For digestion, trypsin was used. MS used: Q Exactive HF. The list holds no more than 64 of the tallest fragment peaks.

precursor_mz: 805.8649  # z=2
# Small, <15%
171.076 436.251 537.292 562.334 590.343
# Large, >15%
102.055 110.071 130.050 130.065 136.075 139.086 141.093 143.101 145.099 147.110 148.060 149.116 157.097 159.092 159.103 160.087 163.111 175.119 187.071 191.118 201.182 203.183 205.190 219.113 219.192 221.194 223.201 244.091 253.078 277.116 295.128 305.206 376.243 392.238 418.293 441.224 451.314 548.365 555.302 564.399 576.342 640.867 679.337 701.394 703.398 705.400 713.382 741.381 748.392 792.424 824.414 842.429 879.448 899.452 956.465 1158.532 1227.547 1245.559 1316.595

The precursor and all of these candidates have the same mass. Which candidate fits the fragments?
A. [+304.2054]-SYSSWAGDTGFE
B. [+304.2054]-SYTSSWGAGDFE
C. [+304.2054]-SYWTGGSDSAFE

Option: C; peptide: [+304.2054]-SYWTGGSDSAFE. Looking at matched b and y ions, we get 6 for A, 5 for B and 11 for C.

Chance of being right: 0.99
What each peak is: {"102.055": "imm. E", "130.050": "y1-H2O", "136.075": "imm. Y", "148.060": "y1", "159.092": "imm. W", "277.116": "y2-H2O", "295.128": "y2", "392.238": "b1", "537.292": "b2-H2O", "555.302": "b2", "713.382": "a3", "741.381": "b3", "824.414": "b4-H2O", "842.429": "b4", "899.452": "b5", "956.465": "b6", "1158.532": "b8", "1227.547": "b9-H2O", "1245.559": "b9", "1316.595": "b10"}